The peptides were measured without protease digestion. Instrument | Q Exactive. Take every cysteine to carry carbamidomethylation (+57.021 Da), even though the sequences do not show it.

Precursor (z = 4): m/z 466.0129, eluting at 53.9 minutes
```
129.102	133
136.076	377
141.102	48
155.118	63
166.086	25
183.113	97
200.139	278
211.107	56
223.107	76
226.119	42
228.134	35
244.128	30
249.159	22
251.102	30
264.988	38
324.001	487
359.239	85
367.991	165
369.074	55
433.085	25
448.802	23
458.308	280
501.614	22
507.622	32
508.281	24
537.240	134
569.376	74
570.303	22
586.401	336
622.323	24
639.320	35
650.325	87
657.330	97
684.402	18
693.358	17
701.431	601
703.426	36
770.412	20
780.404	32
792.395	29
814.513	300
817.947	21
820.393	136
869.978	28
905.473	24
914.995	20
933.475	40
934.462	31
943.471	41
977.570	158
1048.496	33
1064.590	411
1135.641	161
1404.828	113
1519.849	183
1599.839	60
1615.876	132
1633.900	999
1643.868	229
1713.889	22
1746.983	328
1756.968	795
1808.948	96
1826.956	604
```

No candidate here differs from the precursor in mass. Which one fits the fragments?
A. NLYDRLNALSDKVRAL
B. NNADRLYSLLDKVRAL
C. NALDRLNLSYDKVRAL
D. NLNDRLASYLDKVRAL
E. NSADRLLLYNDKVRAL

D. Matching the b and y ions to the spectrum gives 7 for A, 6 for B, 7 for C, 12 for D and 7 for E.

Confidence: 99%
Peak identities: {"359.239": "y3 +RAL", "458.308": "y4 +V", "586.401": "y5 +K", "701.431": "y6 +D", "814.513": "y7 +L", "977.570": "y8 +Y", "1135.641": "y10 +AS", "1404.828": "y12 +RL", "1519.849": "y13 +D", "1633.900": "y14 +N", "1746.983": "y15 +L", "228.134": "b2 +NL", "569.376": "y5-NH3", "684.402": "y6-NH3", "1615.876": "y14-H2O", "211.107": "b2-NH3", "780.404": "b7-NH3", "693.358": "b12-H2O++", "200.139": "a2", "223.107": "int. SY-CO", "244.128": "int. DK", "251.102": "int. SY", "136.076": "immonium Y"}